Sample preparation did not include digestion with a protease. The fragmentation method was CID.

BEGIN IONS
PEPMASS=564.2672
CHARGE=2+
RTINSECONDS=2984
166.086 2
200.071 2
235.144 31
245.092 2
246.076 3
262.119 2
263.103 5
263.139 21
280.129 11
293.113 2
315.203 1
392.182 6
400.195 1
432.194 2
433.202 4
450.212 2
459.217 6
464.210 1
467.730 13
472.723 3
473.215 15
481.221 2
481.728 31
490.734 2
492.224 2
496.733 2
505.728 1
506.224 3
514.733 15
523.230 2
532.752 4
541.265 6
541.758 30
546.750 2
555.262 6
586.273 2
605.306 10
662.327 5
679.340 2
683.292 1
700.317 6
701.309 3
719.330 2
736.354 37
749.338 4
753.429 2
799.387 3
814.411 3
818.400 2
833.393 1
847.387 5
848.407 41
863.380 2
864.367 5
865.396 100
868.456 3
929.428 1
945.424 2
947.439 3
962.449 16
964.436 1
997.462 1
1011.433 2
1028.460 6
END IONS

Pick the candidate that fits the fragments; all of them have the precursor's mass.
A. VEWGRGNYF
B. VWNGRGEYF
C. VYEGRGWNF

C
Matched b and y ions: 8 for A, 7 for B and 15 for C.

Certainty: 99%
Labelled peaks: 865.40 y7; 848.41 b7; 736.35 y6; 481.73 b8++; 235.14 a2; 263.14 b2; 962.45 b8; 473.22 b8-NH3++; 514.73 y8++; 280.13 y2; 605.31 b5; 1028.46 y8; 555.26 p-H2O++; 392.18 b3; 847.39 y7-H2O; 263.10 y2-NH3; 662.33 b6; 433.20 y7++; 506.22 y8-NH3++; 472.72 b8-H2O++; 1011.43 y8-NH3; 523.23 y4; 293.11 internal YE; 719.33 y6-NH3; 945.42 b8-NH3; 262.12 y2-H2O; 166.09 y1; 400.20 internal EGRG; 505.73 y8-H2O++